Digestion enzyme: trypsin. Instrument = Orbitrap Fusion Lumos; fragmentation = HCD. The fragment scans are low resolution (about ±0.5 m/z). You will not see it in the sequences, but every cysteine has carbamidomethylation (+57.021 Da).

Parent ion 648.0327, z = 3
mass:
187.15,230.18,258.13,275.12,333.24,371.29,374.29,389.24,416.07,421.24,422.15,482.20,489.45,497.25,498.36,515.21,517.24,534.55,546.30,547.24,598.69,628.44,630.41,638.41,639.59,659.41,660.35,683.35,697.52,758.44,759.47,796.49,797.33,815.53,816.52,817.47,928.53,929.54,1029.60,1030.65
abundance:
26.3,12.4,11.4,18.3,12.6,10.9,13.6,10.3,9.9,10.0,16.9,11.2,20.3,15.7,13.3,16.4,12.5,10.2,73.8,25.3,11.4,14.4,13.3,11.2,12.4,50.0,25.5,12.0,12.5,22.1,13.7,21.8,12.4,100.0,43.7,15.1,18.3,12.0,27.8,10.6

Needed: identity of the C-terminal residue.
K = lysine.

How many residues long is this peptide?
19 residues long.

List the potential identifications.
1. GETQVLSVVTLGVLGDVQK (confidence 0.99)

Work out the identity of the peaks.
815.53: y8, 546.30: y5, 659.41: y6, 816.52: y8 13C, 1029.60: y10, 187.15: b2, 660.35: y6 13C, 547.24: y5 13C, 758.44: y7, 796.49: b8-18, 928.53: y9, 275.12: y2, 515.21: b5 or y10^2, 497.25: b5-18, 628.44: b6, 759.47: y7 13C, 374.29: y3, 797.33: b8-18 13C, 929.54: y9 13C, 258.13: y2-17 or b5^2, 1030.65: y10 13C, 416.07: b4

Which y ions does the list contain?
y2, y3, y5, y6, y7, y8, y9 and y10.